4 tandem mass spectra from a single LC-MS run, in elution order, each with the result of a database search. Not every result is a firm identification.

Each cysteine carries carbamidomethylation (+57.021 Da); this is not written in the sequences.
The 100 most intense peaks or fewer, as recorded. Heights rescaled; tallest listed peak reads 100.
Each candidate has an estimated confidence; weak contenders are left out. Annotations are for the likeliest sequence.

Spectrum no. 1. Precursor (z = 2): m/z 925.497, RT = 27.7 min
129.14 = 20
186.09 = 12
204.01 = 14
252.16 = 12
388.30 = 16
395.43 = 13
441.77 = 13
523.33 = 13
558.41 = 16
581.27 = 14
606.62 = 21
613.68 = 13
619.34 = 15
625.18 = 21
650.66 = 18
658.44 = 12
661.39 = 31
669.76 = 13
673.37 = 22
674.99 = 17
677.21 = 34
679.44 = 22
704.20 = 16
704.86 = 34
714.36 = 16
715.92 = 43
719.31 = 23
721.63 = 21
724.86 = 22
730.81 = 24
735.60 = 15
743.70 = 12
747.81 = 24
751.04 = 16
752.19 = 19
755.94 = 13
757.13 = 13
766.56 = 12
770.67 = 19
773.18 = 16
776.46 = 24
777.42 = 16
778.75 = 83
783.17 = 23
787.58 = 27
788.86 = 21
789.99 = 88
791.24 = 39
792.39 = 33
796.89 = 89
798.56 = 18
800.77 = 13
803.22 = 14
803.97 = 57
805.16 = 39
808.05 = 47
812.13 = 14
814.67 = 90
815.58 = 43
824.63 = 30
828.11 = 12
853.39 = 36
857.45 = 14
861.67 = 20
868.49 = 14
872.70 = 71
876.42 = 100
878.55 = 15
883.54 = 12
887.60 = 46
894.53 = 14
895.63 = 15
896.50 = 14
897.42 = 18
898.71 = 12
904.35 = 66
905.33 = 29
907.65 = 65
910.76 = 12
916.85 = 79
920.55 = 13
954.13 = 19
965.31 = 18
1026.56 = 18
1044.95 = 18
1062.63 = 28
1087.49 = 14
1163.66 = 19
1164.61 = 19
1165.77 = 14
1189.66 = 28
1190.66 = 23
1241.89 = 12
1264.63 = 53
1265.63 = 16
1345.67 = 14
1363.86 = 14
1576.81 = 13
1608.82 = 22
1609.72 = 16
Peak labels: y3 at 388.30 | y6 at 661.39 | y7 at 776.46 | y8 at 904.35 | y10 at 1062.63 | y11 at 1163.66 | y12 at 1264.63 | y13 at 1363.86 | y16 at 1608.82 | y17^2+ at 861.67 | b12 at 1189.66 | y1-18 at 129.14 | y13-18 at 1345.67 | a6 at 558.41 | precursor-18^2+ at 916.85 | y8 13C at 905.33 | b12 13C at 1190.66 | y12 13C at 1265.63 | y16 13C at 1609.72
Sequences that fit: {"KIGTSVTTGTQDSGELKK": 0.99}
Elemental formula: C77H136N22O30
Cleavages seen: 10 of 17

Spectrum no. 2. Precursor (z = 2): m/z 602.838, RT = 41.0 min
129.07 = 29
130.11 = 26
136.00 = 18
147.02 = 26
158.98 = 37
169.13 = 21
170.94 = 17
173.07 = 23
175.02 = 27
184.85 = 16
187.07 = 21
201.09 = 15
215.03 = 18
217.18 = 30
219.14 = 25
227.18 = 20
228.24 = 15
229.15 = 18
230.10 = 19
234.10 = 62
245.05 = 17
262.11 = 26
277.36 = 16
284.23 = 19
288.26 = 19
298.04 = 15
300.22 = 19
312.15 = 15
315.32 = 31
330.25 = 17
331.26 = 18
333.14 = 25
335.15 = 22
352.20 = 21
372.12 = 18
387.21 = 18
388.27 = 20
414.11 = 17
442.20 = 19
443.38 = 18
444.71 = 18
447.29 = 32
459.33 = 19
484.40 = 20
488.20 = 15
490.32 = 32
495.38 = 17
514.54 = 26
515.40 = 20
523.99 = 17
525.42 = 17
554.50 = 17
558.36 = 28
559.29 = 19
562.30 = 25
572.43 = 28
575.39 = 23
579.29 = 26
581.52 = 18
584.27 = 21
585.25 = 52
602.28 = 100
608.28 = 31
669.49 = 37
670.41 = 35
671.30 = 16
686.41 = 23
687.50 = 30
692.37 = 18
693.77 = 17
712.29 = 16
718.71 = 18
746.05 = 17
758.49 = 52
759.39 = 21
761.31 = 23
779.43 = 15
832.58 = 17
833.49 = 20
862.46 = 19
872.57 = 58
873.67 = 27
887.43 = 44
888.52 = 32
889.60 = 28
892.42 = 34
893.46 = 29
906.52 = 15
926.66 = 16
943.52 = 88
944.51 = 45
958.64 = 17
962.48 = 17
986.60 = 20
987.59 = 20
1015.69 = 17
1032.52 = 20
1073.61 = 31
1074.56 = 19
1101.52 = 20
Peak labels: y1 at 147.02 | y3 at 331.26 | y4 at 459.33 | y5 at 558.36 | y6 at 686.41 | y8 at 872.57 | y9 at 943.52 | b2 at 262.11 | b3 at 333.14 | y1-18 at 129.07 | y2-17 at 201.09 | b2-17 at 245.05 | a2 at 234.10 | y8 13C at 873.67 | y9 13C at 944.51
Sequences that fit: {"NFASVQVQLAK": 0.99}
Elemental formula: C54H89N15O16
Cleavages seen: 7 of 10
Species: Arabidopsis thaliana

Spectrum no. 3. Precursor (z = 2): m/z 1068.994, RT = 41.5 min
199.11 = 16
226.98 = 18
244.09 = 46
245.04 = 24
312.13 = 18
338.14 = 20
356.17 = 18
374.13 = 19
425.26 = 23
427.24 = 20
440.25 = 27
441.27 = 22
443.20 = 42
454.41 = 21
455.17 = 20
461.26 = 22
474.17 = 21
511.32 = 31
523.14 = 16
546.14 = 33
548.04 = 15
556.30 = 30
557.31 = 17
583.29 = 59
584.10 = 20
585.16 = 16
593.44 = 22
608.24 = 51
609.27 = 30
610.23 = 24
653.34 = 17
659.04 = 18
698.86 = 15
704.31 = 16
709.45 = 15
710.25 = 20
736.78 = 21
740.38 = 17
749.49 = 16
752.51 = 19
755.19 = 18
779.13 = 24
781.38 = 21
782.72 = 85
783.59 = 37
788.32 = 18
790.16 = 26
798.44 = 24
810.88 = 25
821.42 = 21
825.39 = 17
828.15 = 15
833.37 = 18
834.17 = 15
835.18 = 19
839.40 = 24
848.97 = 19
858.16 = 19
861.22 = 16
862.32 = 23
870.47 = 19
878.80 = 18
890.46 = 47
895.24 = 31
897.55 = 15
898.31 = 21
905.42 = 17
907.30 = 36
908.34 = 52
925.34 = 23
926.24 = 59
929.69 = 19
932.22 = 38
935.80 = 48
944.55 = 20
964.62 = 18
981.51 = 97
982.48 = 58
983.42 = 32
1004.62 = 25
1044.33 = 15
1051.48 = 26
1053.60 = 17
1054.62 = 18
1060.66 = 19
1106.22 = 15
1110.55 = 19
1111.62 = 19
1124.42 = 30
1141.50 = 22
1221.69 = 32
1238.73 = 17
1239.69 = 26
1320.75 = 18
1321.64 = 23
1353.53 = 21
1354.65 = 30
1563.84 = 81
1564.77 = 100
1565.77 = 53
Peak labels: y2 at 244.09 | y4 at 440.25 | y5 at 511.32 | y9 at 981.51 | y10 at 1110.55 | y11 at 1238.73 | y12 at 1353.53 | y14 at 1563.84 | y14^2+ at 782.72 | y18^2+ at 1004.62 | b3 at 374.13 | b4 at 461.26 | b2-18 at 226.98 | b3-18 at 356.17 | b4-18 at 443.20 | b6-18 at 653.34 | y9 13C at 982.48
Sequences that fit: {"EDESLPLDQEPEDEAPVPK": 0.99}
Elemental formula: C91H141N21O38
Cleavages seen: 11 of 18

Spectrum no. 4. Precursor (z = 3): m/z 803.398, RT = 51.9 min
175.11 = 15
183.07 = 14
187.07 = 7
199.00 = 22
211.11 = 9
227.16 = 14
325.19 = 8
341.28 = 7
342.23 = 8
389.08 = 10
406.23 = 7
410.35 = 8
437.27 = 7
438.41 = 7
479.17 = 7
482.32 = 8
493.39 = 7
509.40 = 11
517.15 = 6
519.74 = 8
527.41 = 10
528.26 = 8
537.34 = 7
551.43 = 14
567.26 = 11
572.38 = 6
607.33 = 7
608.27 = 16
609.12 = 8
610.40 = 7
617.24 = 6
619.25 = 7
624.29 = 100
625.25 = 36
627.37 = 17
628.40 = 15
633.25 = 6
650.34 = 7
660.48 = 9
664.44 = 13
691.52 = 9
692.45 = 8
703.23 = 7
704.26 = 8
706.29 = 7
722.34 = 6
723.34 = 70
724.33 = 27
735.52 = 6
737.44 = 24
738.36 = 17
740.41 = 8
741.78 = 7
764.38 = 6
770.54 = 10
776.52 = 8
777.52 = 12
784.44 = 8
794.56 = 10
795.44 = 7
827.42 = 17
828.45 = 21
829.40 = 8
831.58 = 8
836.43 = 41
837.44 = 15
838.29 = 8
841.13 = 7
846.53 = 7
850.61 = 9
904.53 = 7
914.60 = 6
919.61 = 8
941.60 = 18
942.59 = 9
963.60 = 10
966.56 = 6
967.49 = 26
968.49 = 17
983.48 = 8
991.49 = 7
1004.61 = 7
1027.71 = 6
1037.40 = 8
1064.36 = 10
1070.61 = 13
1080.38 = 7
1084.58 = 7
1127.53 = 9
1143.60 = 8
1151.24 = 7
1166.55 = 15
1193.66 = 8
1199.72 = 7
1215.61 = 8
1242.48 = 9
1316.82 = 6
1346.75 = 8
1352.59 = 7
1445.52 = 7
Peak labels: y1 at 175.11 | y4 at 567.26 | y5 at 624.29 | y6 at 723.34 | y7 at 836.43 | y8 at 983.48 | y9 at 1143.60 | y9^2+ at 572.38 | y12 at 1445.52 | b2 at 227.16 | b4 at 437.27 | b6 at 551.43 | b7 at 664.44 | b9 at 850.61 | b10 at 963.60 | y5-17 at 607.33 | y6-17 at 706.29 | y5 13C at 625.25 | y6 13C at 724.33 | y7 13C at 837.44
Sequences that fit: {"ILPIGGLGEIGMNCM(ox)LVGNYDR": 0.65, "ILPIGGLGEIGM(ox)NCMLVGNYDR": 0.30}
Positional isomers that this scan does not fully resolve.

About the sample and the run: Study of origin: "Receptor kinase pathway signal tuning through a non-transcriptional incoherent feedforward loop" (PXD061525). Source organism: Arabidopsis thaliana. The study asks how CLE45 peptide signalling through the receptor kinase BAM3 regulates its downstream effector MAKR5 in Arabidopsis vascular development. MAKR5-GFP was immunoprecipitated from wild-type or bam3-2 backgrounds after mock or CLE45 treatment in three experiments (roots, seedlings, VISUAL-assay cotyledons). Interactors and MAKR5 phosphorylation were analysed by LC-MS/MS. Experimental condition: treatment: CLE45 peptide; material: roots; dose: 20 nM; time: 3 h treatment; extract: anti-GFP immunoprecipitate, gel lane 15-250 kDa. Enzymatic digestion was performed using trypsin. Note that the instrument was Orbitrap Fusion. MS2 resolution: low (0.5 m/z tolerance).